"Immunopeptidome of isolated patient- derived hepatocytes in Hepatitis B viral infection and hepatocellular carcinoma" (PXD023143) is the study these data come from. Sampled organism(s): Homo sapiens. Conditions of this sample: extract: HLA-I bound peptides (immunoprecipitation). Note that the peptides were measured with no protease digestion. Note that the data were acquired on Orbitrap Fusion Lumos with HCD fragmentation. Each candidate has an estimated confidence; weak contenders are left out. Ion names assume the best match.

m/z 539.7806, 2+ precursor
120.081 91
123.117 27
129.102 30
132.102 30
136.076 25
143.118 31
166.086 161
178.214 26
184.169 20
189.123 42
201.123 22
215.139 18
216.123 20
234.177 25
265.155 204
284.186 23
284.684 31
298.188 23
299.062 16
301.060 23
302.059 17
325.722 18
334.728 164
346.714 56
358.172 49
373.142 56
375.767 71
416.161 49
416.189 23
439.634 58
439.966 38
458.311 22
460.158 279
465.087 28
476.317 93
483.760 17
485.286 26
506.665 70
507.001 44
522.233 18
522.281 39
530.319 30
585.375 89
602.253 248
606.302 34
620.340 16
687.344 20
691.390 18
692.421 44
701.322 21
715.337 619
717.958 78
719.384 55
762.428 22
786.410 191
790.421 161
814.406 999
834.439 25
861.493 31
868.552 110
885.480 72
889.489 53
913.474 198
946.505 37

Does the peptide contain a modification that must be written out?
No, none to report.

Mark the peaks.
b(8) 814.406 | b(7) 715.337 | b(6) 602.253 | y(2) 265.155 | b(9) 913.474 | a(8) 786.410 | y(1) 166.086 | imm F 120.081 | a(9) 885.480 | b(7)^2 358.172 | b(4) 416.189 | a(7) 687.344

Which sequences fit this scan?
GRSDADLVVF (confident)